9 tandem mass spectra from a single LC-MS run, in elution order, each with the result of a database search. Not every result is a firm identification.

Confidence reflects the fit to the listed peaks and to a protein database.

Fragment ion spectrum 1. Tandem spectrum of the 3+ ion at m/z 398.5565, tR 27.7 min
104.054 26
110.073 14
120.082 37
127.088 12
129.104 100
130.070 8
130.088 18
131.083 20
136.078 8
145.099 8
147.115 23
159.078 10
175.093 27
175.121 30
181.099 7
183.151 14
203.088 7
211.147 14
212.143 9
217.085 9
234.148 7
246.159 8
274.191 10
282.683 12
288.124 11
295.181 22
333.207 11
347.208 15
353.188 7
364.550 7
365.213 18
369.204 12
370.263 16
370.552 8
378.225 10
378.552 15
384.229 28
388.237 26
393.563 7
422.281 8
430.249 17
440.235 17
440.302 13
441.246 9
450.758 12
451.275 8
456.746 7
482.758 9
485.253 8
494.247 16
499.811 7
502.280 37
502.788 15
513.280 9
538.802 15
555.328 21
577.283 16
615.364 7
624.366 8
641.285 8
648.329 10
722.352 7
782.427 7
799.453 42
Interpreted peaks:
mz,ion
175.121,y1
104.054,M immonium
430.249,y4-64
577.283,y5-64
494.247,y4
347.208,y3
450.758,y8-64(2+)
212.143,b2-18
482.758,y8(2+)
422.281,b4-18
246.159,y2
641.285,y5
Putative peptide: KTPIIM(+15.99)M(+15.99)TAR, probability 0.90
Calculated mass: 1192.6308 Da
Error: +14.1 ppm
From protein: Response regulator transcription factor (KII88_01645, A0AB35FXG9)

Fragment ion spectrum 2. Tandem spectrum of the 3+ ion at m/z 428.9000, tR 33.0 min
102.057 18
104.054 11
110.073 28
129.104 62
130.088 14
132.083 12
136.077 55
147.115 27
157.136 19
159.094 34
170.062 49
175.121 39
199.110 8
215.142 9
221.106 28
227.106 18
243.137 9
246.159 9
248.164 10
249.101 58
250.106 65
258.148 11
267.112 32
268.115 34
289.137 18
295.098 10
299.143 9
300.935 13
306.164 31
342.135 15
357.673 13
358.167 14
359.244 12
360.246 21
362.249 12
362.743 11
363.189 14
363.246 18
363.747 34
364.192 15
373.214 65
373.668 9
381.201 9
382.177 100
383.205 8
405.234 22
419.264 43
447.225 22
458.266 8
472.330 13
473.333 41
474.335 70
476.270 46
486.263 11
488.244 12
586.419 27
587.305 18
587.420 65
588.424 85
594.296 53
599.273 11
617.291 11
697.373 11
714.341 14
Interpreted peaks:
mz,ion
373.214,y3
129.104,y1-18
147.115,y1
102.057,E immonium
714.341,y6
130.088,y1-17
357.673,y6(2+)
488.244,y4
258.148,y2-18
617.291,y5
599.273,y5-18
Putative peptide: IKIESPEDPEK, probability 0.90
Calculated mass: 1283.6609 Da
Error: +13.4 ppm
From protein: DNA-directed RNA polymerase subunit beta (rpoB, A0A9Q3SW08)

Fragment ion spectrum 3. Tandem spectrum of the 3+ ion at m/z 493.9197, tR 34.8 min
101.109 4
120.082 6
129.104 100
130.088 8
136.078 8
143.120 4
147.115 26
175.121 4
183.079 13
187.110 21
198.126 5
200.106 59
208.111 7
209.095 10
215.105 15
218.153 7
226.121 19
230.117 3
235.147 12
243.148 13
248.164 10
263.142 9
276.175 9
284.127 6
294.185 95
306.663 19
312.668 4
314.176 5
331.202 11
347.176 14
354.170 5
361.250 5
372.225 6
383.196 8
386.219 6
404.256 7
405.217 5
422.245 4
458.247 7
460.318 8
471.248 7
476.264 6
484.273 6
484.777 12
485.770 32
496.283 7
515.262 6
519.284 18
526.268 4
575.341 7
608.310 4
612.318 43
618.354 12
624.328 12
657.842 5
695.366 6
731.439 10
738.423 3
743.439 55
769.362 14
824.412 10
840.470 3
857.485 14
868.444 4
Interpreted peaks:
mz,ion
612.318,y5
306.663,y5(2+)
769.362,b7
136.078,Y immonium
120.082,F immonium
386.219,y3
515.262,y4
175.121,y1
101.109,a1
Putative peptide: KYFDGSAVPENPR, probability 0.90
Calculated mass: 1478.7154 Da
Error: +14.8 ppm
Likely interfering peptide: QELVDSVAK (2+, m/z 494.77): y1 147.115, y2 218.153, y4 404.256, y5 519.284, y6 618.354, y7 731.439

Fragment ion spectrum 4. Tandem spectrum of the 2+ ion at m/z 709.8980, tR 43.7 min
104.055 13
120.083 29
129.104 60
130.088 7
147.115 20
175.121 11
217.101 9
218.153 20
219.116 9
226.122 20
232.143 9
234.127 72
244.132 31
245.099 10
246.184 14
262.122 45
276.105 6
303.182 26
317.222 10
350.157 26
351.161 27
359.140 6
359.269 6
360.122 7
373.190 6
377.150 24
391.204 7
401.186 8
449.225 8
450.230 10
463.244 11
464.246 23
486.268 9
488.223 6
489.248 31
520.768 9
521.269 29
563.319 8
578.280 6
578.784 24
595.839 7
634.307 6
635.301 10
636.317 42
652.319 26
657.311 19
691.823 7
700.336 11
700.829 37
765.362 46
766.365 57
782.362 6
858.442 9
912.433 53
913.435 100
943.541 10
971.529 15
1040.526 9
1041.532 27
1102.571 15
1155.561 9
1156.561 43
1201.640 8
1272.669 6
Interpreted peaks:
mz,ion
129.104,y1-18
147.115,y1
218.153,y2
971.529,b9
1102.571,b10
104.055,M immonium
317.222,y3
858.442,b8
486.268,b9(2+)
1201.640,b11
130.088,y1-17
595.839,y11(2+)
1272.669,b12
Putative peptide: IDRDTSGLLMVAK, probability 0.90
Calculated mass: 1417.7599 Da
Error: +15.2 ppm

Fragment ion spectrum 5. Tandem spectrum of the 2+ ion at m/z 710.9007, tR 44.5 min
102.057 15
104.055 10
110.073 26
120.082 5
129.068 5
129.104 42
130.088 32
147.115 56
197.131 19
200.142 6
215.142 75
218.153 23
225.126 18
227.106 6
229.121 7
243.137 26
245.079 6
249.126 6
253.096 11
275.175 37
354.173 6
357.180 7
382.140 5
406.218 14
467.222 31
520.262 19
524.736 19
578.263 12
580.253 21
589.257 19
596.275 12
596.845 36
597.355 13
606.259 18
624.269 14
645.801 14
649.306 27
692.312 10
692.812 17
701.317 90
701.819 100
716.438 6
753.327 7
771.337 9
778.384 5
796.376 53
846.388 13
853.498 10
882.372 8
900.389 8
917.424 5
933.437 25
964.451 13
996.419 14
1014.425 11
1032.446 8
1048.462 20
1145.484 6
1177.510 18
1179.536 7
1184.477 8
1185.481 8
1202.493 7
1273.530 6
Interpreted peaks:
mz,ion
596.845,y10(2+)
110.073,H immonium
853.498,y7
229.121,b2
716.438,y6
Putative peptide: IDPELHEVLVTR, probability 0.55

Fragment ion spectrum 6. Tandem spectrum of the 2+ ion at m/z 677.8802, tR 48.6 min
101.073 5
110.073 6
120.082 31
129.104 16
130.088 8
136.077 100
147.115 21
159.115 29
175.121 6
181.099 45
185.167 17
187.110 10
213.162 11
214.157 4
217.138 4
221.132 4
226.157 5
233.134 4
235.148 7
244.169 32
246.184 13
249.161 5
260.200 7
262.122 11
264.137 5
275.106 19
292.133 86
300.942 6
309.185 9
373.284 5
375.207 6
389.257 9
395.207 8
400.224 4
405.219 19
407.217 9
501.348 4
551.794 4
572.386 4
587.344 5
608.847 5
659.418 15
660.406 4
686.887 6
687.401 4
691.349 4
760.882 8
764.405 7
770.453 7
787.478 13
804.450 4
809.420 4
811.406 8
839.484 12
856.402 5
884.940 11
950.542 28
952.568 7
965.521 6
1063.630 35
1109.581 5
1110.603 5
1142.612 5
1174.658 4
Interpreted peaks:
mz,ion
136.077,Y immonium
292.133,b2
1063.630,y9
950.542,y8
147.115,y1
405.219,b3
275.106,b2-17
129.104,y1-18
659.418,y6
787.478,y7
130.088,y1-17
770.453,y7-17
260.200,y2
101.073,Q immonium
264.137,a2
373.284,y3
587.344,y10-18(2+)
1174.658,y10-17
501.348,y4
400.224,internal-SAQL
572.386,y5
Putative peptide: YQLYQSAQLLK, probability 0.99
Calculated mass: 1353.7293 Da
Error: +12.2 ppm

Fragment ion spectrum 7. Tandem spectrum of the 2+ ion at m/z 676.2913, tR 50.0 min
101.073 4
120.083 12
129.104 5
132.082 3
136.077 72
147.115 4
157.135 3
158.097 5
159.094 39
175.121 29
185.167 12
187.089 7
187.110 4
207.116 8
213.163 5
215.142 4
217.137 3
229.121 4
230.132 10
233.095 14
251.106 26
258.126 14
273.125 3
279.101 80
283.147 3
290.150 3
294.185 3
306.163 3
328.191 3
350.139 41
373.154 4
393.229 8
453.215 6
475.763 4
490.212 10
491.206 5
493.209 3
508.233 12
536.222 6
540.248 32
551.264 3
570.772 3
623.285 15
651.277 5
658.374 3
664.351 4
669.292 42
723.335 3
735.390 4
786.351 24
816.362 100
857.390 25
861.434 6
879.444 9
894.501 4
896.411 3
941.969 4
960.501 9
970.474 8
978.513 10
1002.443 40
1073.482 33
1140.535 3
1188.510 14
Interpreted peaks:
mz,ion
816.362,y6
279.101,b2
136.077,Y immonium
669.292,y5
350.139,b3
1002.443,y7
159.094,W immonium
1073.482,y8
540.248,y4
175.121,y1
251.106,a2
1188.510,y9
258.126,internal-AW
120.083,F immonium
230.132,internal-AW-28
453.215,y3
536.222,b4
158.097,y1-17
651.277,y5-18
373.154,internal-DAW
493.209,y7-17(2+)
290.150,y2
273.125,y2-17
Putative peptide: YDAWFESYDR, probability 0.99
Calculated mass: 1350.5517 Da
Error: +12.1 ppm

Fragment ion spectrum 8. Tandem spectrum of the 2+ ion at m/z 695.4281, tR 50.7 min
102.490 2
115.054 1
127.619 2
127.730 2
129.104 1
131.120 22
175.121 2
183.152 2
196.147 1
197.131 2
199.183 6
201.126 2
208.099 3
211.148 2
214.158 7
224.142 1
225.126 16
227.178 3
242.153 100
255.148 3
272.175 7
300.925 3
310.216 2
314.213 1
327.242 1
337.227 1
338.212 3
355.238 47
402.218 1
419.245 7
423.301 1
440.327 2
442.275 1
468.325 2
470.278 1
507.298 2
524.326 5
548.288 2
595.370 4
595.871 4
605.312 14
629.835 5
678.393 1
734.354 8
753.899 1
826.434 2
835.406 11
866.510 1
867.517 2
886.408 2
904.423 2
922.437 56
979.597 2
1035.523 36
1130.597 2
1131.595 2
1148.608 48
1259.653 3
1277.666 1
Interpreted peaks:
mz,ion
595.871,y10(2+) 13C
595.370,y10(2+)
979.597,y8
867.517,y7 13C
201.126,b2
866.510,y7
129.104,y1-18
Putative peptide: LSPLLSIYKVEK, probability 0.90
Calculated mass: 1388.8279 Da
Error: +9.9 ppm
From protein: Aldehyde-alcohol dehydrogenase (adhE, A0AB35G039)

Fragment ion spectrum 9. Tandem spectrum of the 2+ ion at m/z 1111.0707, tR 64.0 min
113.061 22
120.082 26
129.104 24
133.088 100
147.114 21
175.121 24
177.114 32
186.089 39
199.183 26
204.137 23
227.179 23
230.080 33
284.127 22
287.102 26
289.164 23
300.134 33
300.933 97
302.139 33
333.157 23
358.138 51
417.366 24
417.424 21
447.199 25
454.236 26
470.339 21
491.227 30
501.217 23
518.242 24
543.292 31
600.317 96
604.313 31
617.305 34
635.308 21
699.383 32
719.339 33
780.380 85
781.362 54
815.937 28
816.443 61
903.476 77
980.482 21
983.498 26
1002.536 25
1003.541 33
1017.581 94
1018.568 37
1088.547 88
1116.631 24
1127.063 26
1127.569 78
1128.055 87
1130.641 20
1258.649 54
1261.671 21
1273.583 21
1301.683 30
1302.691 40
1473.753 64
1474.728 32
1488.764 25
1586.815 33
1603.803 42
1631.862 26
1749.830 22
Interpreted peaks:
mz,ion
1088.547,y10
903.476,y8
1473.753,y14
1258.649,y12
617.305,b6-18
302.139,b3
719.339,y6
1586.815,y15
604.313,y5
491.227,y4
454.236,b5-18
175.121,y1
289.164,y2
284.127,b3-18
635.308,b6
Putative peptide: ETAVAYLSQGIGQLADLSDNR, probability 0.99
Calculated mass: 2220.1022 Da
Error: +11.1 ppm

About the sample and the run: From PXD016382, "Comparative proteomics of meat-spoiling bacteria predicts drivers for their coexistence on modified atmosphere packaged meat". Cells lysed in 8 M urea by bead beating, reduced (DTT), alkylated (chloroacetamide), trypsin digested, desalted; nanoLC C18 50 min gradient on Q Exactive HF-X, DDA, HCD, positive mode, label-free quantification. Experimental condition: material: bacterial cells; medium: meat simulation medium; time: exponential growth phase. Proteins were cut into peptides with trypsin. Instrument = Q Exactive HF-X; fragmentation = HCD.